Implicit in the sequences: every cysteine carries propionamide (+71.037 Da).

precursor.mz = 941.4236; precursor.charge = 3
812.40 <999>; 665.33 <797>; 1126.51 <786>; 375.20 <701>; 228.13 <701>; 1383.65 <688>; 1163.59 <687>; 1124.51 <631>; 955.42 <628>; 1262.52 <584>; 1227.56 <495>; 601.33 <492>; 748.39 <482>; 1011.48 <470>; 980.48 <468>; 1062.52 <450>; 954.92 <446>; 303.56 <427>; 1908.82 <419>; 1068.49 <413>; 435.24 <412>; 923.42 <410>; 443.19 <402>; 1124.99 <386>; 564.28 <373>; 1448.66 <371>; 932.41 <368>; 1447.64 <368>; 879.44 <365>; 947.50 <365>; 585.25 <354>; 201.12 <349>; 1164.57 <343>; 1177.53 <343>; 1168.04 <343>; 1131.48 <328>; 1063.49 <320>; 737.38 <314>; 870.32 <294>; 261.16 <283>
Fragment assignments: 435.24 (y3 +LM[+15.9949]R), 564.28 (y4 +E), 665.33 (y5 +T), 812.40 (y6 +F), 1011.48 (y8 +AQ), 1126.51 (y9 +D), 1227.56 (y10 +T), 1447.64 (y12 +GY), 1262.52 (b10), 601.33 (y5-CH4SO), 923.42 (y7-NH3), 947.50 (y8-CH4SO), 1062.52 (y9-CH4SO), 1383.65 (y12-CH4SO), 201.12 (a2)
Peptide candidates:
- LDWSHNFTNM[+15.9949]LGYTDAQFTELM[+15.9949]R (85%)
Modifications: oxidation on M10 and oxidation on M22
Elemental formula: C124H180N32O40S2
Theoretical neutral mass: 2821.2476 Da
Error: +0.5 ppm
Intensity explained: 43%
Cleavages seen: 9 of 22
Protein: Citrate synthase, mitochondrial (CS, Q29RK1)
Precursor neutral mass: 2821.249 Da
Residues the ladder does not order: L1-M10, G12-Y13, A16-Q17, L21-R23

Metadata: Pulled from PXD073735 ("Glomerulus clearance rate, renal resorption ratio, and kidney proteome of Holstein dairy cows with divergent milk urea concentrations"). organism=Bos taurus. Experimental condition: strain: German Holstein; material: kidney cortex and medulla; medium: total mixed ration, 15% crude protein. Peptides were produced with trypsin as the protease. Acquisition instrument: Q Exactive HF.